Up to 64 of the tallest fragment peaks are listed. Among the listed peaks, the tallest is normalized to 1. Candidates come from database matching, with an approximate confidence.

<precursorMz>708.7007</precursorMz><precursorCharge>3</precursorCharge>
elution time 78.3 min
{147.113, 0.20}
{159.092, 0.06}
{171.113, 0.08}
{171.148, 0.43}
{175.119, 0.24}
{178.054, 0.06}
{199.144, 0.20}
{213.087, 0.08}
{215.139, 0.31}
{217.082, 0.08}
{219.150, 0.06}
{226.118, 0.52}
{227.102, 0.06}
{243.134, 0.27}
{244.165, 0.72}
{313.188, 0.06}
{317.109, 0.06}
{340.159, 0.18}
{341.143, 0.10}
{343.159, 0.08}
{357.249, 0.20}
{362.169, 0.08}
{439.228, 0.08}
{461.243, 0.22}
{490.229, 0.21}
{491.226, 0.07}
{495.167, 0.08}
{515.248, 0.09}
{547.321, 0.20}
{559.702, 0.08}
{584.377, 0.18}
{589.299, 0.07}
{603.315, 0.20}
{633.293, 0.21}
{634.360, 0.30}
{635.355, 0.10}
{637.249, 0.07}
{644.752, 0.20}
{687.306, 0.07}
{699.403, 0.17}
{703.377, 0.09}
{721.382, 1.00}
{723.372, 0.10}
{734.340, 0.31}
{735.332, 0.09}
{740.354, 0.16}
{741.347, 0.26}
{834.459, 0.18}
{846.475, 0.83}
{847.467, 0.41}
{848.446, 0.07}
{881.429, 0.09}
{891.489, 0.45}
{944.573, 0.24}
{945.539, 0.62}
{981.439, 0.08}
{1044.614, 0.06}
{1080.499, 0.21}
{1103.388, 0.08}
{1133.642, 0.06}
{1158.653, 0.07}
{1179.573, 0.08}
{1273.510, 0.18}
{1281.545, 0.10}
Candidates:
1) VVNN[Deamidated]SPQ[Deamidated]PQNVVFDVQIPK	50%
2) VVNN[Deamidated]SPQPQ[Deamidated]NVVFDVQIPK	35%
3) none of these	15%
Fragment annotation, taking the likeliest candidate:
| m/z | ion |
|---|---|
| 846.475 | y_7 |
| 244.165 | y_2 |
| 945.539 | y_8 |
| 171.148 | a_2 |
| 741.347 | b_7 |
| 461.243 | int(VVFD) |
| 490.229 | int(FDVQ) |
| 1080.499 | b_10 |
| 199.144 | b_2 |
| 357.249 | y_3 |
| 147.113 | y_1 |
| 340.159 | int(PQN) |
| 584.377 | y_5 |
| 699.403 | y_6 |
| 635.355 | y_11-NH3++ |
| 515.248 | b_5 |
| 439.228 | int(PQNV) |
| 343.159 | int(DVQ) |
| 1179.573 | b_11 |
| 362.169 | int(VFD) |
| 1158.653 | y_10 |
| 317.109 | int(NN[Deamidated]S) |
| 313.188 | b_3 |
| 1044.614 | y_9 |

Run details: Sample organism: Homo sapiens. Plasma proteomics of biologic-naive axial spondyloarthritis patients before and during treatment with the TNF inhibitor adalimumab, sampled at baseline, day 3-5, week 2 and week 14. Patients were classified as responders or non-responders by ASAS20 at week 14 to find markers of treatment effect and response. The sample: material: depleted plasma; treatment: adalimumab; clinical group: axial spondyloarthritis, non-responder. Protease used: trypsin. MS/MS acquired on Q Exactive HF.